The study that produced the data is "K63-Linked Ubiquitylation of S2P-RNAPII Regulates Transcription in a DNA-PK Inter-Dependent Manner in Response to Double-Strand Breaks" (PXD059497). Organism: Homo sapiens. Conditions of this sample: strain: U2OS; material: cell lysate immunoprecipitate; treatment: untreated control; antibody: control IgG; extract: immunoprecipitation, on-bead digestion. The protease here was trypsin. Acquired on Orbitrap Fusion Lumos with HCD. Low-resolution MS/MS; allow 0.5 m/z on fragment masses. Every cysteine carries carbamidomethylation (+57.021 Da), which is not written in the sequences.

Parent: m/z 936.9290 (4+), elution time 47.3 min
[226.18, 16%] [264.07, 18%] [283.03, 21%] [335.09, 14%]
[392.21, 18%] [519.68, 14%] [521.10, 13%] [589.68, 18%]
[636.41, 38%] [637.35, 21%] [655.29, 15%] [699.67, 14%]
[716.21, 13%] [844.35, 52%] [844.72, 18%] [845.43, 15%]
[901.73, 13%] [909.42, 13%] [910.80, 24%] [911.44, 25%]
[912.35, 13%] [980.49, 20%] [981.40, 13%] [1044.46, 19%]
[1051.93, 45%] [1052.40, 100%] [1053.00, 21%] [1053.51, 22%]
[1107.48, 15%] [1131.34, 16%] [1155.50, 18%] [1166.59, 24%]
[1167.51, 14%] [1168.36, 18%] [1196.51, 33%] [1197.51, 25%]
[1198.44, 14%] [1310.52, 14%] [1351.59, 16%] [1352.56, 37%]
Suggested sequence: DRWEEAGPPSALSSSAPGQGPEADGQWASADFREGK with an M+1 precursor 0.90
Modified residues: none
Theoretical neutral mass: 3742.6884 Da
Intensity explained: 50%
Cleavages seen: 12 of 35
Source protein: Death-inducer obliterator 1 (DIDO1, Q9BTC0)
Position in protein: 2039-2074
Taxon: Homo sapiens
Neutral mass: 3743.687 Da (M+1 peak)
Order not shown by the fragments: D1-E5, A6-G7, S13-A16, P17-D24, G25-Q26, S29-D31, F32-K36
Assigned peaks: b9^2 at 519.68, y5 at 636.41, y5 isotope at 637.35, b12^2 at 655.29, b5 at 716.21, b7 at 844.35, y8 at 909.42, y9 at 980.49, y9 isotope at 981.40, y20^2 at 1052.40, b10-H2O at 1107.48, y10 at 1166.59, y10 isotope at 1167.51, b11 at 1196.51, b11 isotope at 1197.51, y26^2 at 1310.52, y12 at 1351.59